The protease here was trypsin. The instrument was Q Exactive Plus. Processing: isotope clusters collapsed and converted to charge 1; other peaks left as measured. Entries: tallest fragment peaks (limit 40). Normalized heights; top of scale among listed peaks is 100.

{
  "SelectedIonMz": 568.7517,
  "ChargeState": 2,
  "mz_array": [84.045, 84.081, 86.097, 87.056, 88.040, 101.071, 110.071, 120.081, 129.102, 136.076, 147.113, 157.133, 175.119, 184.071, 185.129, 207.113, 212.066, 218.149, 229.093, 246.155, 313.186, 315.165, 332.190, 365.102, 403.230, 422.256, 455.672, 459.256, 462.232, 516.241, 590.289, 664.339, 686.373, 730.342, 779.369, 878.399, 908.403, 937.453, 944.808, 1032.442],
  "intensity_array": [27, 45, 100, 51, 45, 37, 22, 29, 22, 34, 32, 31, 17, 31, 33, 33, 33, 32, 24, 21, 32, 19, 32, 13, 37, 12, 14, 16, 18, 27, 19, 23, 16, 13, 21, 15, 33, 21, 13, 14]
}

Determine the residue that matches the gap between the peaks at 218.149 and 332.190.
The residue mass of asparagine (N) is 114.043, which matches the gap of 114.041.

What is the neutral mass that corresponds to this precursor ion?
Taking the proton mass 1.00728 off the m/z and then multiplying by 2 gives 1135.489 Da.

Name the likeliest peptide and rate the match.
NNEDNFANAK
Confidence in the match: 99%

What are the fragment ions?
147.113 = y(1); 218.149 = y(2); 332.190 = y(3); 403.230 = y(4); 664.339 = y(6); 779.369 = y(7); 908.403 = y(8); 229.093 = b(2); 129.102 = y(1)-H2O; 315.165 = y(3)-NH3; 212.066 = b(2)-NH3; 87.056 = a(1); 84.045 = imm(E-H2O); 84.081 = imm(K-NH3); 88.040 = imm(D); 120.081 = imm(F)

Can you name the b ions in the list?
b2.